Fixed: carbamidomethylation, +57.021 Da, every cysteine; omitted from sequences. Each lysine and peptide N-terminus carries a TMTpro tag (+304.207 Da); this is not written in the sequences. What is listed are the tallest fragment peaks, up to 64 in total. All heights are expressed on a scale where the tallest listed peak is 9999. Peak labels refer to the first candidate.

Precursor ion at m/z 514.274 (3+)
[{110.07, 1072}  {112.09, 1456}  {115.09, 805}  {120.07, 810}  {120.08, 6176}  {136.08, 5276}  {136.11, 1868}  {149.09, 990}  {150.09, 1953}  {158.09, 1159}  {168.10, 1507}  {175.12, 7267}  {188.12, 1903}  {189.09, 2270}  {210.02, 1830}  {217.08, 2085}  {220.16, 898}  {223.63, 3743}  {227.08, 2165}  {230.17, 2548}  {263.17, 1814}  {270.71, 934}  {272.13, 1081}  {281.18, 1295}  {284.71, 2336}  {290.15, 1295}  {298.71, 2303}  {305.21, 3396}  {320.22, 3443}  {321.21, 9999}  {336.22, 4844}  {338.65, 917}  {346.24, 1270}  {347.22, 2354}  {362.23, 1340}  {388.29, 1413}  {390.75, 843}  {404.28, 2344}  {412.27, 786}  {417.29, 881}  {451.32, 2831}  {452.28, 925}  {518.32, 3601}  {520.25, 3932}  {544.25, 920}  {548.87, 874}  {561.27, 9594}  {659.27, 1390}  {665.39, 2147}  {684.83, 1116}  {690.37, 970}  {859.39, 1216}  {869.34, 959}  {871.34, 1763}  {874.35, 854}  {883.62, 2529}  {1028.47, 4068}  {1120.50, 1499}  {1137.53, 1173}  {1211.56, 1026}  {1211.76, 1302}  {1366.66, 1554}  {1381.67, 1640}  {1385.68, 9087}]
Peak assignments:
y1: 175.12
y2: 290.15
y3++: 223.63
y4: 561.27
y5++: 338.65
y9: 1137.53
b1: 404.28
b2: 518.32
b3: 665.39
y1-NH3: 158.09
y2-H2O: 272.13
y4-NH3: 544.25
y5-NH3: 659.27
y7-NH3: 859.39
y9-NH3: 1120.50
imm. R-NH3: 112.09
imm. F: 120.08
intact tag: 305.21
Proposed peptide: VNFTVDDRDR (0.99)
Mods: only the fixed ones | Chemical formula: C59[13C]7H106N18[15N]2O22 | Backbone bonds with an ion: 8 of 9 | Observed mass: 1539.800 Da | Order taken from the database: T4-V5

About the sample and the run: Protease: trypsin. Recorded on Orbitrap Exploris 480. Fragments with a clear isotope pattern were recalculated as singly charged ions.